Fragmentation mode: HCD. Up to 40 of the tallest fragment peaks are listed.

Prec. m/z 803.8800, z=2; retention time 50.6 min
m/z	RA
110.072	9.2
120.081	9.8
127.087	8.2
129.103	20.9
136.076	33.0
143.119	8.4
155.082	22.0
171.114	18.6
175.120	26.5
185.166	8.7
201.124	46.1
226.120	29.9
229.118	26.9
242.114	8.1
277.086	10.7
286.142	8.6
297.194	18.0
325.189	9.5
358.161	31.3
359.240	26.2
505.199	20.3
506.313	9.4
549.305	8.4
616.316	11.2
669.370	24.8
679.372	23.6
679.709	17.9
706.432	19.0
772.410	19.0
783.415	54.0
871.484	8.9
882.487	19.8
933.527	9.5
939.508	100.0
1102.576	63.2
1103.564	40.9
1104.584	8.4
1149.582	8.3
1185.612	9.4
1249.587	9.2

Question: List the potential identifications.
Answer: DLEM(ox)YGVNYFAIR - 0.90

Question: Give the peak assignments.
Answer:
120.081	F immonium
136.076	Y immonium
175.120	y1
201.124	a2
229.118	b2
277.086	internal EM(ox)
358.161	b3
359.240	y3
505.199	b4
506.313	y4
669.370	y5
783.415	y6
882.487	y7
939.508	y8
1102.576	y9
1185.612	y10-CH4SO

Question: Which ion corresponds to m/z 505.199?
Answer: The peak at m/z 505.199 belongs to b4, i.e. the first 4 residues (DLEM), charge 1+.

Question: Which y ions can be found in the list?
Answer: y1, y3, y4, y5, y6, y7, y8 and y9.